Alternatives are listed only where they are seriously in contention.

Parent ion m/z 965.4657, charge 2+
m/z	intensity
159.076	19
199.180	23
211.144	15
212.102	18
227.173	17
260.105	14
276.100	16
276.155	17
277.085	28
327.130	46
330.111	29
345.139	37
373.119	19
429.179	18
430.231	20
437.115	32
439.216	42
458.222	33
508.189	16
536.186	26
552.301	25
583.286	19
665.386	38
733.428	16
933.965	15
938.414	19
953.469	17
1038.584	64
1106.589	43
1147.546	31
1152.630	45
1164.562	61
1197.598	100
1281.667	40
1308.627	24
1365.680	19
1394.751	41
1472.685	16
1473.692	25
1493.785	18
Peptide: M(+15.99)EC(+57.02)VLENPYILIYEK [near certain]
Formula: C87H136N18O27S2; Calculated monoisotopic mass: 1928.9264 Da; Matched intensity: 39%; Bond coverage: 10 of 14; Protein match: Chaperonin GroEL (groEL, O67943); Residues the ladder does not order: M1-E2, P8-I10, E14-K15
Ion assignments: 1038.584 y8; 1152.630 y9; 439.216 y3; 1394.751 y11; 1281.667 y10; 665.386 y5; 437.115 b3; 277.085 b2; 536.186 b4; 552.301 y4; 1473.692 b12-18; 373.119 b3-64; 276.155 y2; 508.189 a4

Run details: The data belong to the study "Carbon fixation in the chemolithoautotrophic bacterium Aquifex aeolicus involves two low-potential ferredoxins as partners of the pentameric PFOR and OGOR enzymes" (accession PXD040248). The biological source of the sample is Aquifex aeolicus. Recorded for this sample: strain: VF5; material: cells; medium: SME mineral medium with H2/CO2 and thiosulfate; time: late exponential phase; extract: soluble fraction. The peptides result from digestion with trypsin. Instrument = Q Exactive; fragmentation = HCD.